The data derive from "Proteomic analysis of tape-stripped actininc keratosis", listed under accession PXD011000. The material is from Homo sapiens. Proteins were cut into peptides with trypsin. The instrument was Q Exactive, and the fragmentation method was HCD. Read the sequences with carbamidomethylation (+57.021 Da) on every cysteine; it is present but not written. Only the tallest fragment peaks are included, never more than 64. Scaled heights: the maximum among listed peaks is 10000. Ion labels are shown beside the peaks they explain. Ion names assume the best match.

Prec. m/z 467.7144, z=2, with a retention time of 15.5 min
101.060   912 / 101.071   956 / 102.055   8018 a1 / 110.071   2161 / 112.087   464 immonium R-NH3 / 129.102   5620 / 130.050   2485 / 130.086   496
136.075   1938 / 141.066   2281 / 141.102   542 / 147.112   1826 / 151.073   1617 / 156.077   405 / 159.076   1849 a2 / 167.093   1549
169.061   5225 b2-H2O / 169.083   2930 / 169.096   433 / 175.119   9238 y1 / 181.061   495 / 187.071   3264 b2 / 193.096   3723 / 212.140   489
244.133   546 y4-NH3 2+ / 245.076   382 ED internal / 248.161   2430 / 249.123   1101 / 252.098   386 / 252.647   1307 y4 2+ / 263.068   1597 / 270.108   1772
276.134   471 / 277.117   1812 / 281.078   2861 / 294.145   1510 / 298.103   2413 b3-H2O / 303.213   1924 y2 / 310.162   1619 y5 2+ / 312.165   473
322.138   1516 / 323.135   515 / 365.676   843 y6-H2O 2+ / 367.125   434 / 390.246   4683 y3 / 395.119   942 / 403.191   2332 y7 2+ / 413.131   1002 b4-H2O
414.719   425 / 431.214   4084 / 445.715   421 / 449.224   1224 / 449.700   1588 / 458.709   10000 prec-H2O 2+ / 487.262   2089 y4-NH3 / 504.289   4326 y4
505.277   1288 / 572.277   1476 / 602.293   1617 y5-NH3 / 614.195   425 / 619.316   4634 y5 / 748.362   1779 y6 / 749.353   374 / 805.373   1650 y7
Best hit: EGEDNSKR
Match confidence: high, 99%
Also possible: -
PTMs: none
Chemical formula: C35H59N13O17
Calculated mass: 933.4152 Da
Precursor error: -1.0 ppm
Matched intensity: 54%
Cleavages seen: 7 of 7
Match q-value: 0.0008
Order taken from the database: none